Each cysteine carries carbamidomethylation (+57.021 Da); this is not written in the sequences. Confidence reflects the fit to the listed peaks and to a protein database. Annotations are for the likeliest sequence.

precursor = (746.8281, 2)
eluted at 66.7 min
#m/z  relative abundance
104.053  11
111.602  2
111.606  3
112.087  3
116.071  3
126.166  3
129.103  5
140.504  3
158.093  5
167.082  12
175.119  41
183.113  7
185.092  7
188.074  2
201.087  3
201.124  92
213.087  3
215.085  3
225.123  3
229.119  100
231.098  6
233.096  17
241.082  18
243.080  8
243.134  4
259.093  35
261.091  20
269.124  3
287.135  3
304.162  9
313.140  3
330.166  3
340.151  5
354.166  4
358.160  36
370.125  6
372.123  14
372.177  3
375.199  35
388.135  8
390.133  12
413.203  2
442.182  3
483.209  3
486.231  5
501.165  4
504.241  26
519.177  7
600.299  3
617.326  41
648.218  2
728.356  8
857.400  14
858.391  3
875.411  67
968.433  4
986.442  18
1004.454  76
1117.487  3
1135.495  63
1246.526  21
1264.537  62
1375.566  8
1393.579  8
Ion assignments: 175.12 = y1+, 304.16 = y2+, 375.20 = y3+, 504.24 = y4+, 617.33 = y5+, 875.41 = y7+, 1004.45 = y8+, 1135.50 = y9+, 1264.54 = y10+, 1393.58 = y11+, 229.12 = b2+, 358.16 = b3+, 158.09 = y1-NH3+, 287.14 = y2-NH3+, 486.23 = y4-H2O+, 600.30 = y5-NH3+, 728.36 = y6-H2O+, 857.40 = y7-H2O+, 858.39 = y7-NH3+, 986.44 = y8-H2O+, 1117.49 = y9-H2O+, 1246.53 = y10-H2O+, 1375.57 = y11-H2O+, 340.15 = b3-H2O+, 201.12 = a2+, 330.17 = a3+, 201.09 = int. EA, 225.12 = int. EL-H2O, 231.10 = int. EE-CO, 233.10 = int. EM-CO, 241.08 = int. EE-H2O, 243.08 = int. EM-H2O, 243.13 = int. EL, 259.09 = int. EE, 261.09 = int. EM, 354.17 = int. EEL-H2O, 370.13 = int. EEE-H2O, 372.12 = int. EEM-H2O, 372.18 = int. EEL, 388.14 = int. EEE, 390.13 = int. EEM, 519.18 = int. EEME, 104.05 = imm(M), 112.09 = imm(R-NH3)
Candidate: VEEMEEELEAER
Confidence: 99%
Chemical formula: C60H97N15O27S; Theoretical neutral mass: 1491.6399 Da; Intensity explained: 92%; Bond coverage: 10 of 11; Precursor neutral mass: 1491.642 Da; Order taken from the database: none

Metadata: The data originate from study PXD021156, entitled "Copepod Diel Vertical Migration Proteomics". Experimental condition: organism: Pleuromamma xiphias; material: whole body (single copepod); setting: open ocean, subtropical Atlantic, plankton tow. Protein cleavage by trypsin. The spectra come from Q Exactive, and fragmentation was by HCD.